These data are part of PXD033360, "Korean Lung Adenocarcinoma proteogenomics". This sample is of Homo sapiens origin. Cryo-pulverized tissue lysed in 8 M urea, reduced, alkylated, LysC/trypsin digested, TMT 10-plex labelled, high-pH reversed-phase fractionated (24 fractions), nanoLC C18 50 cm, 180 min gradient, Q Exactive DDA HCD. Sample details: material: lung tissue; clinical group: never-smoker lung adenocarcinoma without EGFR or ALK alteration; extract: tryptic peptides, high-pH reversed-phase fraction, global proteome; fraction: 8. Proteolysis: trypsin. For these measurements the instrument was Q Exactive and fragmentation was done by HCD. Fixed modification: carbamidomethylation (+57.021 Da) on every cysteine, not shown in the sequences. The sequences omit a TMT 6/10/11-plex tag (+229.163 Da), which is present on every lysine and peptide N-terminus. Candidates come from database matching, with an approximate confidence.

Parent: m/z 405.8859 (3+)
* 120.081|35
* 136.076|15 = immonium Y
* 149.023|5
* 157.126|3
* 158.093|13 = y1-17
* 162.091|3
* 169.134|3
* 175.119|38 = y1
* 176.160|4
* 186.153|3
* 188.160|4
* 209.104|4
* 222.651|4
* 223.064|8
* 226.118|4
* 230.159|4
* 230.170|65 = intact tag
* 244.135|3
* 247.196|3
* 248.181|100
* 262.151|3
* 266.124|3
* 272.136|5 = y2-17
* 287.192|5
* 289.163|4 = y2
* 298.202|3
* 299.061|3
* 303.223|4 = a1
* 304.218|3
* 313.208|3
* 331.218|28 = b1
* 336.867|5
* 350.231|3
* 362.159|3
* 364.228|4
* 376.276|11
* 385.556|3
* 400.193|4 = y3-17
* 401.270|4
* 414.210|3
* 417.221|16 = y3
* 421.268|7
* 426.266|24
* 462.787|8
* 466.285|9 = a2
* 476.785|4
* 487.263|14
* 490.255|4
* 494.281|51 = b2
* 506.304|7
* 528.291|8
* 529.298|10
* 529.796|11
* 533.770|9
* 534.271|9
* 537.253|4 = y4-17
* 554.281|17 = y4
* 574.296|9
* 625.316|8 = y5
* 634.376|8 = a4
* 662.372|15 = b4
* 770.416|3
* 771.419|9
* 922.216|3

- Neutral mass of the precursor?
  1214.636 Da. Working: subtract the proton mass 1.00728 from the m/z, then multiply by 3.

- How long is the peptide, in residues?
  8 residues.

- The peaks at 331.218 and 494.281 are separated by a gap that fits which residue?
  Measured gap 163.063 versus residue mass 163.063: a match to tyrosine (Y).

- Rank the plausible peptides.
  TYPAHQNR
Estimated confidence: firm